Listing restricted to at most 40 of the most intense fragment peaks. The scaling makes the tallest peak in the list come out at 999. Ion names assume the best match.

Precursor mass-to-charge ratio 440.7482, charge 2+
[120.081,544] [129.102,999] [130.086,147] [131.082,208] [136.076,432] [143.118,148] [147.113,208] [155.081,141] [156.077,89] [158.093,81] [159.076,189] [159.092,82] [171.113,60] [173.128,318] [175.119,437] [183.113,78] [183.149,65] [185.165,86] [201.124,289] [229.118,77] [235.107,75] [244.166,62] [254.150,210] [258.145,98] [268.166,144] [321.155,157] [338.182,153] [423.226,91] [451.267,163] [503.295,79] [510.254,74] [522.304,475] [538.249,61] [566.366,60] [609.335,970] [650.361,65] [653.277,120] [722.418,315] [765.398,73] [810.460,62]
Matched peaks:
- y1 +R, 175.119
- y2 +Y, 338.182
- y3 +L, 451.267
- y4 +A, 522.304
- y5 +S, 609.335
- y6 +L, 722.418
- b2 +AS, 159.076
- y1-NH3, 158.093
- y2-NH3, 321.155
- b3-H2O, 254.150
- a2, 131.082
- a3, 244.166
- int SL-CO, 173.128
- int SL-H2O, 183.113
- int SL, 201.124
- Imm-Y, 136.076
Likeliest peptide: ASLSALYR
Reliability: 99%
Also possible: none in contention
PTMs: none | Calculated mass: 879.4814 Da | Precursor mass error: +0.5 ppm | Explained intensity: 55% | Bond coverage: 6 of 7 | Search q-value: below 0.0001 | Taxon: Mus musculus | Cleavage: one end was not made by the enzyme | Residues the ladder does not order: A1-S2

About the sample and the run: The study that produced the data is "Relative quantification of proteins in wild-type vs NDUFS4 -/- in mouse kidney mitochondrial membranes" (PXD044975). The sample is from Mus musculus. The study examines how loss of complex I subunit NDUFS4, in a mouse model of Leigh syndrome, affects complex I structure, assembly and function. This dataset gives label-free relative quantification of proteins in kidney mitochondrial membranes from wild-type and ndufs4 knockout littermates, with repeated injections of one sample per genotype. Experimental condition: material: kidney mitochondrial membranes; genotype: wild type; health: healthy; time: age 4-5 weeks. The peptides result from digestion with trypsin. Instrument: Q Exactive HF, HCD.